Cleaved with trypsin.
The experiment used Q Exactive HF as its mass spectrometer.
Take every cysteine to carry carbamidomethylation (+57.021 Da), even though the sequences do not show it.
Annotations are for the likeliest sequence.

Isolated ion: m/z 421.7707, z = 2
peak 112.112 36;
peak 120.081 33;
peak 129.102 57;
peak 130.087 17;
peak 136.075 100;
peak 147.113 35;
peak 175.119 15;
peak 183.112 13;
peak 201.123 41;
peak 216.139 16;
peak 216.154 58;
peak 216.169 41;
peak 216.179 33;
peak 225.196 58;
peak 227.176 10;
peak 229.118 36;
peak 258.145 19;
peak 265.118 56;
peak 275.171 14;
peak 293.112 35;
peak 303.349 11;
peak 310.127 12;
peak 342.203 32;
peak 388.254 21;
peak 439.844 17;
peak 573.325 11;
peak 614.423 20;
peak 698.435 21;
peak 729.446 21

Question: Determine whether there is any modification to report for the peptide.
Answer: No modifications to list.

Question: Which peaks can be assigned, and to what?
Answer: y1 +K at 147.113; y2 +Q at 275.171; y3 +L at 388.254; y5 +LL at 614.423; y6 +D at 729.446; b2 +LD at 229.118; b3 +L at 342.203; y1-H2O at 129.102; y1-NH3 at 130.087; y2-NH3 at 258.145; a2 at 201.123

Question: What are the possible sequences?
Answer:
- LDLLLQK (99%)

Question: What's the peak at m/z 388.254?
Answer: The ion y3 accounts for m/z 388.254: the last 3 residues (LQK), charge 1+.